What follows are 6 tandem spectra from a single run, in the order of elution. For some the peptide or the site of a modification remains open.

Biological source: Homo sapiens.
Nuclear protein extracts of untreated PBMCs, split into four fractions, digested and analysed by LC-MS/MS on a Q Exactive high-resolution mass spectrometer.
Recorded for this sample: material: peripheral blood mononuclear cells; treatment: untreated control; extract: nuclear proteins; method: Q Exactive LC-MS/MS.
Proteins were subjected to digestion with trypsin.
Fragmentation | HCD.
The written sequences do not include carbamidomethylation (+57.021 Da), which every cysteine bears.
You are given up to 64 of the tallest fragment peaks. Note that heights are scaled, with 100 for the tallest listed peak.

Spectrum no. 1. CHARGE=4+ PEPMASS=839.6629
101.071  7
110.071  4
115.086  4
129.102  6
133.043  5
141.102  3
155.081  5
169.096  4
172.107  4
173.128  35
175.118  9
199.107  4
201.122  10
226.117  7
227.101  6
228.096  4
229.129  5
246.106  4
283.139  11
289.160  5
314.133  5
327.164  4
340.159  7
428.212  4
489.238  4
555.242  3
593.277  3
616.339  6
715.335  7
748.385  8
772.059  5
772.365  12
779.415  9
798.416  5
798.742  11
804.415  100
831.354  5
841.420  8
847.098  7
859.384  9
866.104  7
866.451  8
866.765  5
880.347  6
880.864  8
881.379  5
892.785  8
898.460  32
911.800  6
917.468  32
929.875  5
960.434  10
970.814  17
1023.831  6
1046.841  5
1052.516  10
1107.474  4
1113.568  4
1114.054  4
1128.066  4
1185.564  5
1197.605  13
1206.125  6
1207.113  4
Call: TVSGTCGPGQPASSSGGPGRPISGSVSSARPLGSSR (90%)
Modified residues: only the fixed ones
Calculated monoisotopic mass: 3354.6335 Da
Residues whose order the peaks leave open: T1-V2, S3-T5, S13-R20, P21-R30, P31-S35
Ion assignments: y(26)³⁺ 804.415, a(2) 173.128, y(30)³⁺ 917.468, y(29)³⁺ 898.460, y(31)³⁺ 970.814, y(26)-NH3²⁺ 1197.605, int(PGQ) 283.139, b(2) 201.122, y(34)³⁺ 1052.516, y(1) 175.118, y(16)²⁺ 779.415, y(24)³⁺ 748.385, int(QP) 226.117, imm(Q) 101.071, y(28)³⁺ 866.104, int(GPGQ) 340.159, y(27)³⁺ 847.098, y(26)²⁺ 1206.125, y(6) 616.339, y(25)³⁺ 772.059, int(GP) 155.081, imm(C(cam)) 133.043, int(SGT) 246.106, int(SGT-H2O) 228.096, b(4)-H2O 327.164, b(5)-H2O 428.212, y(24)-NH3²⁺ 1113.568, int(PA) 169.096, int(PA-CO) 141.102

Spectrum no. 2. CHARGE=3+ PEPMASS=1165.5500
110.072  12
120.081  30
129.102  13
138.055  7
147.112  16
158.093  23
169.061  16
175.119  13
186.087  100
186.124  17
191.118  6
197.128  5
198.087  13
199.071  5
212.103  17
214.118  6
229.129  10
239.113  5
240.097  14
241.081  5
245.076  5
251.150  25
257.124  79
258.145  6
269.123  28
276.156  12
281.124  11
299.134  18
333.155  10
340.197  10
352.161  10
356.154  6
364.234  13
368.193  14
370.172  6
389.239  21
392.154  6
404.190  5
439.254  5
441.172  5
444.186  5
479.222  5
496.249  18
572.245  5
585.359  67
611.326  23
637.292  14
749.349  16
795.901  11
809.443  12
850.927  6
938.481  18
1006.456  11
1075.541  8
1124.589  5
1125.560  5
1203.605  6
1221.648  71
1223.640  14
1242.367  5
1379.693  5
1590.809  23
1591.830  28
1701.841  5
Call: NAAFGQSGGAGSDSNSPGNVQPNSAPSVESHPVLEK selected as M+1 (90%)
Modified residues: none
Calculated monoisotopic mass: 3492.6142 Da
Residues whose order the peaks leave open: N1-A2, G5-Q21, P22-N23, S24-A25, S27-V28, S30-H31, P32-V33
Ion assignments: b(2) 186.087, b(3) 257.124, y(11) 1221.648, y(5) 585.359, imm(F) 120.081, int(PGN) 269.123, a(2) 158.093, y(11)²⁺ 611.326, y(15) 1590.809, y(3) 389.239, int(NSP) 299.134, int(PGNVQ) 496.249, y(8) 938.481, int(PN) 212.103, int(NV-CO) 186.124, b(2)-NH3 169.061, y(1) 147.112, b(3)-NH3 240.097, int(PGNV) 368.193, int(PSVESH) 637.292, y(1)-H2O 129.102, y(2) 276.156, imm(H) 110.072, y(7) 809.443, int(NSP-H2O) 281.124, y(15)²⁺ 795.901, a(3) 229.129, int(FGQ) 333.155, int(NV) 214.118, int(NSPG) 356.154, int(PNSA) 370.172, y(16)-H2O²⁺ 850.927, y(2)-H2O 258.145, int(PVLE) 439.254, b(5)-NH3 444.186, b(4) 404.190, int(PV) 197.128, y(16)-NH3 1701.841, y(10) 1124.589, y(13) 1379.693, b(6)-NH3 572.245, b(3)-H2O 239.113

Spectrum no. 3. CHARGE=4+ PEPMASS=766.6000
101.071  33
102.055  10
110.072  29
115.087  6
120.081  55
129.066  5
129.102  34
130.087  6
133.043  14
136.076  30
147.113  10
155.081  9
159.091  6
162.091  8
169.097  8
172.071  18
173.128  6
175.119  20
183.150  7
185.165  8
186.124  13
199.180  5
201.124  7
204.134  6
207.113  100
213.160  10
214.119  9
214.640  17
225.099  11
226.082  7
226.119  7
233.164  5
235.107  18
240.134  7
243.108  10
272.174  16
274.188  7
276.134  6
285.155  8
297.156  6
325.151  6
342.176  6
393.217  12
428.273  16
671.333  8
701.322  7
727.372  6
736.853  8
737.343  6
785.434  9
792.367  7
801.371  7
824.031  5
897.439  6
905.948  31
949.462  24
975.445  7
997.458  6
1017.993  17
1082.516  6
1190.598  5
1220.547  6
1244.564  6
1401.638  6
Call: SFQN(+0.98)VCYEHSPLQMNNVNDLEDRPR (40%); alternatively SFQNVCYEHSPLQMNNVNDLEDRPR selected as M+1 (30%); alternatively SFQ(+0.98)NVCYEHSPLQMNNVNDLEDRPR (20%)
Ion assignments, assuming the first: a(2) 207.113, imm(F) 120.081, imm(Q) 101.071, y(15)²⁺ 905.948, imm(Y) 136.076, imm(H) 110.072, y(16)²⁺ 949.462, y(1) 175.119, b(2) 235.107, y(3)²⁺ 214.640, y(17)²⁺ 1017.993, y(3) 428.273, y(2) 272.174, imm(C(cam)) 133.043, int(NV-CO) 186.124, y(6)²⁺ 393.217, int(HS) 225.099, imm(E) 102.055, y(6) 785.434, int(NV) 214.119, y(12)²⁺ 736.853, y(11)²⁺ 671.333, y(13)-NH3²⁺ 792.367, y(15)-NH3²⁺ 897.439, int(FQ) 276.134, y(18)²⁺ 1082.516

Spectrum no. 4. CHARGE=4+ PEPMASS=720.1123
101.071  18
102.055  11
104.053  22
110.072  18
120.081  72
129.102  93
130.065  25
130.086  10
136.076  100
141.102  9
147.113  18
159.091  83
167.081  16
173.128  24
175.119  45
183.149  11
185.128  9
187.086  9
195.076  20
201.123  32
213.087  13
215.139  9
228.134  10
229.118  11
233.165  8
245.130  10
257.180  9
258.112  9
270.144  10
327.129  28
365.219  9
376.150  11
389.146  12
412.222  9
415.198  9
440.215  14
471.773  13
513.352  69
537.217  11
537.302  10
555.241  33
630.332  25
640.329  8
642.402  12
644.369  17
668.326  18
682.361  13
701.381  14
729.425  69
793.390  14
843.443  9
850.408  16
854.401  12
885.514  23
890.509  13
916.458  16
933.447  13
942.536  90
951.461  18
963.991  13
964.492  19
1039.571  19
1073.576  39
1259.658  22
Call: KLMEQYGTPN(+0.98)NIDIWMGGVSEPLKR (50%); alternatively KLMEQYGTPNN(+0.98)IDIWMGGVSEPLKR (50%)
Localization is not certain.
Ion assignments, assuming the first: imm(Y) 136.076, y(9) 942.536, imm(W) 159.091, y(4) 513.352, y(6) 729.425, y(1) 175.119, y(10) 1073.576, int(PN(+0.98)NID) 555.241, int(ID-CO) 201.123, int(PN(+0.98)N) 327.129, b(5) 630.332, y(8) 885.514, imm(M) 104.053, y(11) 1259.658, y(17)²⁺ M+1 964.492, int(PN(+0.98)NIDI) 668.326, b(8) 951.461, imm(Q) 101.071, b(7) 850.408, int(PN(+0.98)NI) 440.215, b(6) 793.390, y(9)²⁺ 471.773, int(PN(+0.98)) 213.087, y(17)²⁺ 963.991, b(8)-H2O 933.447, y(5) 642.402, int(ID) 229.118, imm(E) 102.055, int(LM) 245.130, int(NI) 228.134, y(4)²⁺ 257.180, int(DIW) 415.198, y(6)²⁺ 365.219

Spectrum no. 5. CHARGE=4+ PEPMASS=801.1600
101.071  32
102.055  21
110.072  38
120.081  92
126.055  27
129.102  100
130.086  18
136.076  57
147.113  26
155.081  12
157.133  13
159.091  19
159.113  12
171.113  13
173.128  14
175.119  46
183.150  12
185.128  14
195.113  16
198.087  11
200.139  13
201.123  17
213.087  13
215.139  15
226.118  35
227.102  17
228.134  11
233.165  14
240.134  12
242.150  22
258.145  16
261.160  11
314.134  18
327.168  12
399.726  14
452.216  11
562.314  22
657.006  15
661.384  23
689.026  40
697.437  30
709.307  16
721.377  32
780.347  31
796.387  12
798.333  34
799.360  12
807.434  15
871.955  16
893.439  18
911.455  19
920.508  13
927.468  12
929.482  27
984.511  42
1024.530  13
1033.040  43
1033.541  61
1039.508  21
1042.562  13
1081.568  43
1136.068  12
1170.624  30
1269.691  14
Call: TPGAPESSALQPPPQSSEGLVGALMHVMQKR selected as M+1 (90%)
Modified residues: none
Calculated monoisotopic mass: 3199.6118 Da
Residues whose order the peaks leave open: T1-A4, P5-L10, P14-Q15, S16-L20, G22-A23, M28-K30
Ion assignments: y(19)²⁺ M+1 1033.541, y(1) 175.119, y(19)²⁺ 1033.040, y(20)²⁺ 1081.568, y(18)²⁺ 984.511, y(19)³⁺ 689.026, imm(H) 110.072, int(PGA) 226.118, imm(Q) 101.071, y(20)³⁺ 721.377, b(9)-H2O 780.347, y(10) 1170.624, y(7) 929.482, y(5) 661.384, y(4) 562.314, int(GAL) 242.150, b(11) 1039.508, imm(E) 102.055, b(10) 911.455, int(PES) 314.134, b(10)-H2O 893.439, y(16)²⁺ 871.955, b(8)-H2O 709.307, y(6)²⁺ 399.726, y(11) 1269.691, a(2) 171.113, y(8) 1042.562, y(19)-NH3²⁺ 1024.530, y(17)-NH3²⁺ 927.468, b(4) 327.168, a(3) 228.134, int(PGAPE) 452.216

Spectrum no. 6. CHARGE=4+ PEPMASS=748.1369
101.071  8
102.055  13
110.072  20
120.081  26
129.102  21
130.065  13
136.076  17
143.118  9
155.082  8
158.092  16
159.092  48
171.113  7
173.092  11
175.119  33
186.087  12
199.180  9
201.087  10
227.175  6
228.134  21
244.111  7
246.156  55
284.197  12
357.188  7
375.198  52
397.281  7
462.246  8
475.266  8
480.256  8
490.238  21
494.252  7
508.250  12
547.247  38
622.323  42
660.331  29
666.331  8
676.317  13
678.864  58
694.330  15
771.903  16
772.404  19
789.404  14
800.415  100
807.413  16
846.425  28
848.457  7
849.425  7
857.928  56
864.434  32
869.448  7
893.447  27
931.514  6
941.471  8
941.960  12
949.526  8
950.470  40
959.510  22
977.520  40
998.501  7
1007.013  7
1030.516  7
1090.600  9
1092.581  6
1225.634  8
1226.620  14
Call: EALGHWLGLLNADGWIGREQILGDEAR (99%)
Modified residues: none
Calculated monoisotopic mass: 2988.5206 Da
Residues whose order the peaks leave open: E1-A2, L3-H5, G17-R18, E19-I21, G23-D24
Ion assignments: y(14)²⁺ 800.415, y(12)²⁺ 678.864, y(15)²⁺ 857.928, y(2) 246.156, y(3) 375.198, imm(W) 159.092, y(11)²⁺ 622.323, b(9) 977.520, y(17)²⁺ 950.470, y(5) 547.247, y(1) 175.119, b(8) 864.434, y(6) 660.331, b(8)-H2O 846.425, y(16)²⁺ 893.447, b(9)-H2O 959.510, b(5)-H2O 490.238, int(LN) 228.134, imm(H) 110.072, y(13)²⁺ M+1 772.404, y(1)-NH3 158.092, y(13)²⁺ 771.903, b(7) 807.413, b(6) 694.330, b(7)-H2O 789.404, y(11)-NH3 1226.620, a(1) 102.055, b(6)-H2O 676.317, b(5) 508.250, int(LGL) 284.197, y(17)-NH3²⁺ 941.960, int(NA) 186.087, a(2) 173.092, b(2) 201.087, b(10) 1090.600, int(LG-CO) 143.118, int(LL-CO) 199.180, b(9)-H2O²⁺ 480.256, y(11)-H2O 1225.634, imm(Q) 101.071, a(6) 666.331, y(17)-H2O²⁺ 941.471, a(9) 949.526, y(18)²⁺ 1007.013, int(LGHW) 494.252, y(9) 1030.516, int(LG) 171.113, y(3)-H2O 357.188, y(18)-NH3²⁺ 998.501, int(LGLL) 397.281, int(LL) 227.175